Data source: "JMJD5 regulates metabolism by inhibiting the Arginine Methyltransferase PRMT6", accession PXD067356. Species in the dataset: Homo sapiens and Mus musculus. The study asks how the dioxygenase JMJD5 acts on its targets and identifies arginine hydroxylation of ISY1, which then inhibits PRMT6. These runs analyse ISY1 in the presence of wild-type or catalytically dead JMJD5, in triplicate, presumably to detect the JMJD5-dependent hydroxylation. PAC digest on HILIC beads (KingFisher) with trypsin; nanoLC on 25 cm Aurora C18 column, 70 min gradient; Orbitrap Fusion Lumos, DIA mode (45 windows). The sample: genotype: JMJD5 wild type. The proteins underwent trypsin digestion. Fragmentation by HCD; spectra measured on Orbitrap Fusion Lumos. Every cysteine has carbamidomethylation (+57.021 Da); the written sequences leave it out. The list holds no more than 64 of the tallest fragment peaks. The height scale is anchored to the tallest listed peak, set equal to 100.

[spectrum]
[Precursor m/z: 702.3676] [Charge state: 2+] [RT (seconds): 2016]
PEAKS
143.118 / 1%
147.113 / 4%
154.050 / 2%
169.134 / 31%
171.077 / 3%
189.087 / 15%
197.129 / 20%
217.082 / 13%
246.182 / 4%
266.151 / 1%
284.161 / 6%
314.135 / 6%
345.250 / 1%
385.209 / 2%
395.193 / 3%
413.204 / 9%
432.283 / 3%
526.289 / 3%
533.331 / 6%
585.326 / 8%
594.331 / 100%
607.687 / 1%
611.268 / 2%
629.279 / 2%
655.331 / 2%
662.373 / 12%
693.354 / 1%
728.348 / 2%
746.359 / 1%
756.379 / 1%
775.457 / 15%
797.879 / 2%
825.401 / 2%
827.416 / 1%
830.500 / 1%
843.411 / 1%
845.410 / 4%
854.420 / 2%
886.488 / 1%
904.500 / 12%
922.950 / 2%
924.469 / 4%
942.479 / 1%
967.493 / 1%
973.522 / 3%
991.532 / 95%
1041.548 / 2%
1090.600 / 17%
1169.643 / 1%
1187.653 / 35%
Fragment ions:
y1 147.113
y2 246.182
y3 345.250
y4 432.283
y5 533.331
y6 662.373
y7 775.457
y8 904.500
y9 991.532
y10 1090.600
y11 1187.653
y11(2+) 594.331
b2 217.082
b3 314.135
b4 413.204
b6 629.279
y8-18 886.488
y9-18 973.522
y11-18 1169.643
y11-18(2+) 585.326
b4-18 395.193
b6-18 611.268
a2 189.087
a4 385.209
int(PV-28) 169.134
int(PV) 197.129
int(PVS-18) 266.151
int(PVS) 284.161
int(PVSEI) 526.289
int(PVSEIE) 655.331
Potential peptides:
1. SEPVSEIETSVVK	99%
Chemical formula: C60H102N14O24 | Calculated monoisotopic mass: 1402.7191 Da | Share of listed intensity explained: 92% | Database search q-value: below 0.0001 | Precursor neutral mass: 1402.721 Da | Order not fixed by the main ion series: S1-E2